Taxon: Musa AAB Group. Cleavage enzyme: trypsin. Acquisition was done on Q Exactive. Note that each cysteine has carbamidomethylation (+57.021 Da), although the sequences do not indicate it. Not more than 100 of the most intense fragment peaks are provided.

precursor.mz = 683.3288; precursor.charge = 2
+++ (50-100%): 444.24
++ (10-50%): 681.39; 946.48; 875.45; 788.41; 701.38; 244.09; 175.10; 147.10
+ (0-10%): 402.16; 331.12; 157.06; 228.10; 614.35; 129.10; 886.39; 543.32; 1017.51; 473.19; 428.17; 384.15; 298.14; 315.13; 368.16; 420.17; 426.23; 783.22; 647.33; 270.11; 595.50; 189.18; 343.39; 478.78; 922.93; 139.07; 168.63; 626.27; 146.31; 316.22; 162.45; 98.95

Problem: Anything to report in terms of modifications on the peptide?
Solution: No, nothing to report.

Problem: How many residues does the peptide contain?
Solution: A total of 15 residues.

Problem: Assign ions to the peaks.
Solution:
| m/z | ion |
|---|---|
| 444.24 | y_4+ |
| 946.48 | y_10+ |
| 875.45 | y_9+ |
| 788.41 | y_8+ |
| 701.38 | y_7+ |
| 244.09 | b_3-H2O+ |
| 402.16 | b_5-H2O+ |
| 331.12 | b_4-H2O+ |
| 157.06 | b_2-H2O+ |
| 614.35 | y_6+ |
| 129.10 | y_1-H2O+ |
| 543.32 | y_5+ |
| 1017.51 | y_11+ |
| 473.19 | b_6-H2O+ |
| 298.14 | int(PAE) |
| 420.17 | b_5+ |
| 426.23 | y_4-H2O+ |

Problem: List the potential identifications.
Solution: SSSSAASSSAVPAEK, 0.99

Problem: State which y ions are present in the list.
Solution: y4, y5, y6, y7, y8, y9, y10 and y11.